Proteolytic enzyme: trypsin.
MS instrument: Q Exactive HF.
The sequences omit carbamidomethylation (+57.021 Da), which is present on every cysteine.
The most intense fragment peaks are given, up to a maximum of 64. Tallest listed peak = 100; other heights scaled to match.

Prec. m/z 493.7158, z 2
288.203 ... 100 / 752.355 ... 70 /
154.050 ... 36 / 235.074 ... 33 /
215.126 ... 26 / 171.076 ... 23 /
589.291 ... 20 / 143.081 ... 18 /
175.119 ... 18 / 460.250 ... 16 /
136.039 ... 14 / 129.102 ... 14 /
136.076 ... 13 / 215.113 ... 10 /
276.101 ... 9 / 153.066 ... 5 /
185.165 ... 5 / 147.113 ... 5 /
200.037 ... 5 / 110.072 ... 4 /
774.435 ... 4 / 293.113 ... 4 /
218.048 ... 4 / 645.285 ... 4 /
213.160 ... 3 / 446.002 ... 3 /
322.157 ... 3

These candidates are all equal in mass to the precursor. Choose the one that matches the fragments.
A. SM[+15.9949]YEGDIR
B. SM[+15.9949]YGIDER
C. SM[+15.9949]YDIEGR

Answer: A
Matching b and y ions: 6 for A, 4 for B and 4 for C.

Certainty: 99%
Peak annotations:
y_2	288.203
y_6	752.355
b_2	235.074
b_2-64	171.076
y_5	589.291
y_1	175.119
y_4	460.250
Y immonium	136.076
YE internal	293.113